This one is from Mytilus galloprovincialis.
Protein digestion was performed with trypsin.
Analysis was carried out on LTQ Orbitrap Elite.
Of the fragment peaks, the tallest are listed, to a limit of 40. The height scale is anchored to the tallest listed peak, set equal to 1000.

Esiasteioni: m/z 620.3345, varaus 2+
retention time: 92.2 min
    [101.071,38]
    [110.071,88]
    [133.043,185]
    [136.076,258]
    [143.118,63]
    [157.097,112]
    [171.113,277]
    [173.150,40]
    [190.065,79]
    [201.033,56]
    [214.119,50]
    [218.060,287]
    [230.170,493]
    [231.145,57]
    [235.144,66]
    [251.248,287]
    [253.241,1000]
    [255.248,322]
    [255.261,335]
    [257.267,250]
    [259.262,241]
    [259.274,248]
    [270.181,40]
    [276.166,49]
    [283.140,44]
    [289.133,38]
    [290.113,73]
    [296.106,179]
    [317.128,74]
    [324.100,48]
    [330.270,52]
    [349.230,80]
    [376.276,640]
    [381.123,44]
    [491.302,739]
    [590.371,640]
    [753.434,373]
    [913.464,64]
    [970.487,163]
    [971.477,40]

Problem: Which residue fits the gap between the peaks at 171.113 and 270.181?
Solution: Subtraction gives 99.068, which matches the residue mass of valine (V) (99.068).

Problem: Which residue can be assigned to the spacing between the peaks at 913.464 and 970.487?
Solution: The gap comes to 57.023. The residue that fits is glycine (G), residue mass 57.021.

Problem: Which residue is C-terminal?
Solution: Lysine, K.

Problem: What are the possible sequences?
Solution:
1. IGVGC[Carbamidomethyl]YVDK[TMT6plex] (confidence 99%)

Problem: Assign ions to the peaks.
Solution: 376.276 -> y1, 491.302 -> y2, 590.371 -> y3, 753.434 -> y4, 913.464 -> y5, 970.487 -> y6, 171.113 -> b2, 270.181 -> b3, 143.118 -> a2, 214.119 -> internal GVG, 317.128 -> internal VGC[Carbamidomethyl], 381.123 -> internal GC[Carbamidomethyl]Y, 133.043 -> immonium C(cam), 136.076 -> immonium Y, 230.170 -> cleaved tag

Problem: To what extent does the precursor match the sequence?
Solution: Expected m/z 620.3339; deviation +1.0 ppm.

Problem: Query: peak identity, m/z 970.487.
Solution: m/z: 970.487 | Ion: y6 | Description: the last 6 residues (GCYVDK), charge 1+

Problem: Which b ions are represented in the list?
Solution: b2 and b3.